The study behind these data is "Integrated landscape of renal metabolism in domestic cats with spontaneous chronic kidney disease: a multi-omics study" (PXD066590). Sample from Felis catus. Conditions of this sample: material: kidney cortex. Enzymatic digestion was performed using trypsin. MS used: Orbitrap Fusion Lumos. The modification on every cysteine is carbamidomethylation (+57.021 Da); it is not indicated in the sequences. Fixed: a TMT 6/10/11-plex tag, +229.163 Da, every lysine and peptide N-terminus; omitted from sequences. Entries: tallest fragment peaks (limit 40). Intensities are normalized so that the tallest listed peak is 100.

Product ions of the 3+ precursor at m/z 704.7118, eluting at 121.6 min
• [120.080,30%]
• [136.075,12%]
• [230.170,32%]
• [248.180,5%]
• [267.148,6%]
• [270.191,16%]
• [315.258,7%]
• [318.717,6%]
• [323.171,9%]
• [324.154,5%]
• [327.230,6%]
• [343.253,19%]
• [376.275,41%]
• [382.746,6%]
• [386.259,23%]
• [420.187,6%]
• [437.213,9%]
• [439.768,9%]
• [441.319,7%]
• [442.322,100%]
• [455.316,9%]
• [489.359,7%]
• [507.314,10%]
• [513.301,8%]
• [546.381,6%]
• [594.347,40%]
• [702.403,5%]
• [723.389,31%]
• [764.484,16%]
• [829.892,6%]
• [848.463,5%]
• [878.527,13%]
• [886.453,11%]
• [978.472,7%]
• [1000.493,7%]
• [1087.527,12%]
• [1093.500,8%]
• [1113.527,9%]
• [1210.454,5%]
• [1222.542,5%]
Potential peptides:
1) IVPPQNFSNYESMK: near certain, 99%
Modified residues: only the fixed ones | Molecular formula: C90[13C]8H152N20[15N]2O27S | Calculated monoisotopic mass: 2111.1127 Da | Bonds covered: 11 of 13 | Protein match: medium-chain acyl-CoA ligase (ACSM3, A0ABI7Z2V9) | Residues: 34-47 | Species: Felis catus | Order not shown by the fragments: P3-Q5
Annotated peaks:
• [120.080,30%] "immonium F"
• [136.075,12%] "immonium Y"
• [230.170,32%] "cleaved tag"
• [248.180,5%] "n/a"
• [267.148,6%] "n/a"
• [270.191,16%] "n/a"
• [315.258,7%] "a1"
• [318.717,6%] "n/a"
• [323.171,9%] "int PPQ"
• [324.154,5%] "n/a"
• [327.230,6%] "n/a"
• [343.253,19%] "b1"
• [376.275,41%] "y1"
• [382.746,6%] "n/a"
• [386.259,23%] "n/a"
• [420.187,6%] "n/a"
• [437.213,9%] "int PPQN"
• [439.768,9%] "n/a"
• [441.319,7%] "n/a"
• [442.322,100%] "b2"
• [455.316,9%] "n/a"
• [489.359,7%] "n/a"
• [507.314,10%] "y2"
• [513.301,8%] "n/a"
• [546.381,6%] "n/a"
• [594.347,40%] "y3"
• [702.403,5%] "n/a"
• [723.389,31%] "y4"
• [764.484,16%] "b5"
• [829.892,6%] "n/a"
• [848.463,5%] "n/a"
• [878.527,13%] "b6"
• [886.453,11%] "y5"
• [978.472,7%] "n/a"
• [1000.493,7%] "y6"
• [1087.527,12%] "y7"
• [1093.500,8%] "n/a"
• [1113.527,9%] "n/a"
• [1210.454,5%] "n/a"
• [1222.542,5%] "n/a"